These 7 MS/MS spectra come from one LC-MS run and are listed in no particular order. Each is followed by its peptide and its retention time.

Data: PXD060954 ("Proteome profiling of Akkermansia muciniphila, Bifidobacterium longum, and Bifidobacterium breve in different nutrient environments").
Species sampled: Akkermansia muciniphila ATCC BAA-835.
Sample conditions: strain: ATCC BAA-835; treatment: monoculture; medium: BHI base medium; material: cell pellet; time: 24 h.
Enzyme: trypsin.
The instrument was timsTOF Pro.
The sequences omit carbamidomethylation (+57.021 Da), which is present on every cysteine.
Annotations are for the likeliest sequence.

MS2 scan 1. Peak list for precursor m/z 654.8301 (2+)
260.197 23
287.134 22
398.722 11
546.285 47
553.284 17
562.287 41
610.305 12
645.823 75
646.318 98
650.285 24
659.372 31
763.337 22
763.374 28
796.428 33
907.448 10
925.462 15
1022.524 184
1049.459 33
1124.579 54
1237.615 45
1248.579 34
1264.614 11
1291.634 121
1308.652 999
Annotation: 1308.65 parent | 1022.52 y9 | 646.32 parent-NH3^2 | 645.82 parent-H2O^2 | 546.29 y5 | 1237.62 y11 | 562.29 y10^2 | 796.43 y7 | 1049.46 b10 | 659.37 y6 | 763.37 b7 | 650.29 b6 | 260.20 y2 | 287.13 b3 | 553.28 y10-H2O^2 | 925.46 y8 | 610.31 y11-H2O^2 | 398.72 y7^2 | 907.45 y8-H2O
Best candidate: ANTPEHIGNDLK (99%)
Retention time: 9.5 min

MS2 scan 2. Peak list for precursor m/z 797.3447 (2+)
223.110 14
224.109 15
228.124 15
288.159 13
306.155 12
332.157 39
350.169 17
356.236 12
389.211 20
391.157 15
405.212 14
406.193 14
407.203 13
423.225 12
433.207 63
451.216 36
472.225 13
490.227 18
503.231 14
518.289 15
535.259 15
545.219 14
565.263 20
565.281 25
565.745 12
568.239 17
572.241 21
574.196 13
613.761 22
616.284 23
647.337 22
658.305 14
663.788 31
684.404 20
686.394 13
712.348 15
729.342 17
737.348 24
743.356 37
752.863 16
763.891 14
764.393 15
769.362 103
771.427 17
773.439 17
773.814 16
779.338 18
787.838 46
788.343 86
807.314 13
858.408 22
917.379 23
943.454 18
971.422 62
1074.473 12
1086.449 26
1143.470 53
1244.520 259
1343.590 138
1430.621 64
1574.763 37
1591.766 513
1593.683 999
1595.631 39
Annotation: 1593.68 parent | 1244.52 y12 | 1343.59 y13 | 769.36 y7 | 788.34 parent-H2O^2 | 1430.62 y14 | 433.21 b4-H2O | 971.42 y9 | 1143.47 y11 | 332.16 b3-H2O | 451.22 b4 | 663.79 y13-NH3^2 | 1086.45 y10 | 565.28 y5 | 613.76 y12-H2O^2 | 572.24 y11^2 | 490.23 b5-H2O | 350.17 b3 | 712.35 y6 | 223.11 a2 | 407.20 y3 | 807.31 b8-H2O | 423.23 a4 | 306.16 y2
Best candidate: YSVTGDN(deam)SGFTGTMR (95%)
Retention time: 14.2 min

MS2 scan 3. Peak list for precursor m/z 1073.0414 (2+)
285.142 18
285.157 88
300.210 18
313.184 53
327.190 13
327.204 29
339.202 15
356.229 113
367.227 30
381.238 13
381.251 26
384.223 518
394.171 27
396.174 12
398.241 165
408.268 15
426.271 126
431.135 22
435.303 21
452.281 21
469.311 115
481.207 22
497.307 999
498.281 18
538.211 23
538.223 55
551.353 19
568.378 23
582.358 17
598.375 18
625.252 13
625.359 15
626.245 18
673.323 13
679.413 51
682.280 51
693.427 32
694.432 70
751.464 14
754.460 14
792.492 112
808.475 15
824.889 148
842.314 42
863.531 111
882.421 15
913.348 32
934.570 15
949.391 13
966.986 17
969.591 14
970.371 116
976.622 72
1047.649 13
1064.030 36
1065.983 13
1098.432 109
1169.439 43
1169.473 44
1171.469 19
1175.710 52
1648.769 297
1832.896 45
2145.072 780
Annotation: 497.31 b6 | 2145.07 parent | 384.22 b5 | 1648.77 y17 | 824.89 y17^2 | 970.37 y10 | 469.31 a6 | 356.23 a5 | 792.49 b9 | 863.53 b10 | 1098.43 y11 | 976.62 b11 | 538.22 y5 | 313.18 b4 | 1175.71 b13 | 682.28 y7 | 1832.90 y19 | 1169.47 y12 | 842.31 y8 | 1064.03 parent-H2O^2 | 913.35 y9 | 693.43 b8 | 394.17 y3 | 381.25 int. VAIP | 481.21 y4 | 551.35 int. PVVALA | 1047.65 b12 | 625.25 y6
Best candidate: AAAVAIPVVALAQGACGSGSCSK (99%)
Retention time: 21.3 min

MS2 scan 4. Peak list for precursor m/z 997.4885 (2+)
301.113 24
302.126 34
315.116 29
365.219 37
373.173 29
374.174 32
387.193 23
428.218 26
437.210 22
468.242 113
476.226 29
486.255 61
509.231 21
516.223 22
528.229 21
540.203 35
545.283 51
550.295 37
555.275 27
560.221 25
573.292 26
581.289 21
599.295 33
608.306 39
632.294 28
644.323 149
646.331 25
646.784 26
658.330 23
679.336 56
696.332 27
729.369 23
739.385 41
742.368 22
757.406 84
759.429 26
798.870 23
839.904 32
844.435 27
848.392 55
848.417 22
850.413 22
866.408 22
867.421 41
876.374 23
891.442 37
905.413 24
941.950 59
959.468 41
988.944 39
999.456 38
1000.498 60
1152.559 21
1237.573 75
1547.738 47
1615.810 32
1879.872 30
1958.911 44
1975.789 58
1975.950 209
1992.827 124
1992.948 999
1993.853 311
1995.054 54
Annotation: 644.32 b7 | 468.24 b5-H2O | 757.41 b8 | 1237.57 y11 | 486.26 b5 | 679.34 y6 | 739.39 b8-H2O | 959.47 b10 | 365.22 y3 | 550.30 y5 | 373.17 b4 | 844.44 b9 | 555.28 b6-H2O | 573.29 b6
Best candidate: VN(deam)GTISAISDENLEGQAFK (95%)
Retention time: 18.0 min

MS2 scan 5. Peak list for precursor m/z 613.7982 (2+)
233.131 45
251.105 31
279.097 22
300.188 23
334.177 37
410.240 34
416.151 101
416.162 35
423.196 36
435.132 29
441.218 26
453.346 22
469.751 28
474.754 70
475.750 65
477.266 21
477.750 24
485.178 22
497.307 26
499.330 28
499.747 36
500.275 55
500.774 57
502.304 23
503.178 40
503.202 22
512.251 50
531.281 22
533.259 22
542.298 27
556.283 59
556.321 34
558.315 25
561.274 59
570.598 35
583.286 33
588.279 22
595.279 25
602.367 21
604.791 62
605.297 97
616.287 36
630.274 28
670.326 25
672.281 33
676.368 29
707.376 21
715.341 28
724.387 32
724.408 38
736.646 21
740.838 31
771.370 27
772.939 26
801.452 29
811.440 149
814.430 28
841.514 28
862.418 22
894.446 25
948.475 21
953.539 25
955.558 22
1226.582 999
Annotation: 1226.58 parent | 811.44 y7 | 416.15 b3 | 474.75 y8^2 | 604.79 parent-H2O^2 | 556.28 y9^2 | 512.25 y4 | 724.41 y6 | 334.18 int. VFS | 251.11 a2 | 715.34 b6 | 485.18 b4-H2O | 862.42 b7 | 279.10 b2 | 707.38 y6-NH3
Best candidate: DYHSLVFSMK (99%)
Retention time: 19.9 min

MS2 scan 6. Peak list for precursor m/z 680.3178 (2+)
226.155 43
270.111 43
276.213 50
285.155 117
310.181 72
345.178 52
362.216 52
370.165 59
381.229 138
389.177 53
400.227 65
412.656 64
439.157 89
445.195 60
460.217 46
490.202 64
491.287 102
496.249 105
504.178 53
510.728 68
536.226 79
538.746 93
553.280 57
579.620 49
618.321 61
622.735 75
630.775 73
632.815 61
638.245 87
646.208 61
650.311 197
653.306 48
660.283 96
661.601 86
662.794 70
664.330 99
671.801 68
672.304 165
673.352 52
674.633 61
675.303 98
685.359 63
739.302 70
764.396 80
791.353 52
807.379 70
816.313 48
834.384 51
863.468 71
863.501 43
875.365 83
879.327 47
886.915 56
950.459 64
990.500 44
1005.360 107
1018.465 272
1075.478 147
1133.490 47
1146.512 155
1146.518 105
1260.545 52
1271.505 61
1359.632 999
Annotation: 1359.63 parent | 1018.47 y8 | 1075.48 y9 | 381.23 y3 | 285.16 b3 | 496.25 y4 | 1146.52 y10 | 630.78 y11^2 | 671.80 parent-NH3^2 | 1260.55 y11 | 226.16 y2-H2O
Best candidate: VNAGPDFYDHPK (99%)
Retention time: 11.2 min

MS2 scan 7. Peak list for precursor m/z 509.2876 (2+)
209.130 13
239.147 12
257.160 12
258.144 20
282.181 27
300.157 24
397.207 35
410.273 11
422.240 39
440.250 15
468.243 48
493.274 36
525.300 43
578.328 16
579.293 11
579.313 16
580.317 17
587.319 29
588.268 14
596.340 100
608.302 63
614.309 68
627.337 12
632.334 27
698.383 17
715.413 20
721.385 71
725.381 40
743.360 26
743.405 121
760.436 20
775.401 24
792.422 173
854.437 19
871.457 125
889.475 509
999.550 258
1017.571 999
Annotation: 1017.57 parent | 889.48 y8 | 792.42 y7 | 871.46 b8 | 743.41 b7 | 596.34 b6 | 721.39 y6 | 608.30 y5 | 468.24 int. PALDA | 525.30 b5 | 422.24 y3 | 493.27 y4 | 397.21 int. PALD | 282.18 int. PAL | 300.16 int. ALD | 775.40 y7-NH3 | 258.14 y2-NH3 | 715.41 a7 | 854.44 b8-NH3 | 579.31 b6-NH3 | 578.33 b6-H2O | 209.13 b2-NH3 | 257.16 y2-H2O | 410.27 b4
Best candidate: KPALDAFQK (99%)
Retention time: 15.7 min